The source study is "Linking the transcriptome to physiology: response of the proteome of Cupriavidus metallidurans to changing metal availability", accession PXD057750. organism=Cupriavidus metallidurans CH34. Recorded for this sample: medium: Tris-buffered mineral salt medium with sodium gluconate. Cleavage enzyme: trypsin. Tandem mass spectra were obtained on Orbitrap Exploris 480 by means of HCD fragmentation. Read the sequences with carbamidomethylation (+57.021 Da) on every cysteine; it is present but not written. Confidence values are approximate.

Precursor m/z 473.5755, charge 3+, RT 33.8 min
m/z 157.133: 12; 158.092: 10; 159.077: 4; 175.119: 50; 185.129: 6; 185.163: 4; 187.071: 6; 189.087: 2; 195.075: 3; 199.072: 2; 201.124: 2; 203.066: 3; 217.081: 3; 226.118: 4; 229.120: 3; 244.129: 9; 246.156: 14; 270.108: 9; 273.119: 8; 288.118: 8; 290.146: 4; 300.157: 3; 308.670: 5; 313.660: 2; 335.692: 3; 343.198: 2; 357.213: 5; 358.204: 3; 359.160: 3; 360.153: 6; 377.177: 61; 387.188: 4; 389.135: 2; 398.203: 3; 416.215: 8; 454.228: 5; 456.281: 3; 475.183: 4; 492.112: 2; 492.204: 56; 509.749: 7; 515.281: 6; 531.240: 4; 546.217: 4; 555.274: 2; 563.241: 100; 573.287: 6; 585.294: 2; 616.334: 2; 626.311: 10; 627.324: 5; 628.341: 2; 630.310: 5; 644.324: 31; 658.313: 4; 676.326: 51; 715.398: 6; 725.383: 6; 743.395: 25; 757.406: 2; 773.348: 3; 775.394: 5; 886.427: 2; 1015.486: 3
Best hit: LDKDTAVLADSDR
Chance of being right: 99%
Modified residues: none; Chemical formula: C58H99N17O24; Theoretical neutral mass: 1417.7049 Da; Matched intensity: 84%; Backbone bonds with an ion: 10 of 12; Protein match: Periplasmic chaperone (hlpA, Q1LNE9)
Peak assignments: 563.241 (y5) | 377.177 (y3) | 492.204 (y4) | 676.326 (y6) | 175.119 (y1) | 644.324 (b6) | 743.395 (b7) | 157.133 (internal-LA-CO) | 626.311 (b6-H2O) | 158.092 (y1-NH3) | 244.129 (internal-DK) | 270.108 (internal-DTA-H2O) | 273.119 (y2-NH3) | 416.215 (internal-KDTA) | 288.118 (internal-DTA) | 360.153 (y3-NH3) | 715.398 (a7) | 725.383 (b7-H2O) | 573.287 (b5) | 185.129 (internal-LA) | 187.071 (internal-AD) | 454.228 (b4-H2O) | 775.394 (y7) | 357.213 (b3) | 387.188 (internal-DTAV) | 290.146 (y2) | 658.313 (y6-H2O) | 546.217 (y5-NH3) | 159.077 (internal-AD-CO) | 217.081 (internal-DT) | 203.066 (internal-DS) | 229.120 (b2) | 300.157 (internal-LAD) | 199.072 (internal-DT-H2O) | 313.660 (b6-H2O^2) | 189.087 (internal-DT-CO) | 555.274 (b5-H2O) | 201.124 (a2)